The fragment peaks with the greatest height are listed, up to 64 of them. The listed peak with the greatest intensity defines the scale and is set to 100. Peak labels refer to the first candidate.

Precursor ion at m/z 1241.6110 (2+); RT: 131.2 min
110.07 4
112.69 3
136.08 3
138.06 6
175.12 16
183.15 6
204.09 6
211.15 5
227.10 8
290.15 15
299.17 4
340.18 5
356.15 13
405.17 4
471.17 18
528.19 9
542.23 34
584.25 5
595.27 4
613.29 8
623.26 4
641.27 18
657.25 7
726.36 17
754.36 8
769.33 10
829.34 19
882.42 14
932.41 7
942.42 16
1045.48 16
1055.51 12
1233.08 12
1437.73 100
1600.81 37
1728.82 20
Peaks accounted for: y1 +R at 175.12, y2 +D at 290.15, y3 +D at 405.17, y4 +H at 542.23, y5 +D at 657.25, y7 +TA at 829.34, y8 +L at 942.42, y9 +L at 1055.51, y13 at 1437.73, y14 +Y at 1600.81, b2 +LP at 211.15, b3 +E at 340.18, b5 +ED at 584.25, b6 +G at 641.27, b7 +I at 754.36, b8 +Q at 882.42, b9 +Y at 1045.48, b6-H2O at 623.26, a2 at 183.15, a7 at 726.36, precursor-NH3(2+) at 1233.08, internal PE at 227.10, internal GIQ at 299.17, internal PEE at 356.15, internal PEED at 471.17, internal PEEDG at 528.19, imm. H at 110.07, imm. Y at 136.08
Candidates:
* LPEEDGIQYPATLLLTADHDDR - 0.99
Modifications: none
Theoretical neutral mass: 2481.2023 Da
Share of listed intensity explained: 87%
Bonds covered: 15 of 21

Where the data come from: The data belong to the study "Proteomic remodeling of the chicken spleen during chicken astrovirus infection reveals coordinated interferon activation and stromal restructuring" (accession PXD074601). Biological source: Gallus gallus. Sample details: strain: specific-pathogen-free White Leghorn; material: spleen; time: 4 days post-infection. The protease here was trypsin. MS/MS acquired on Q Exactive.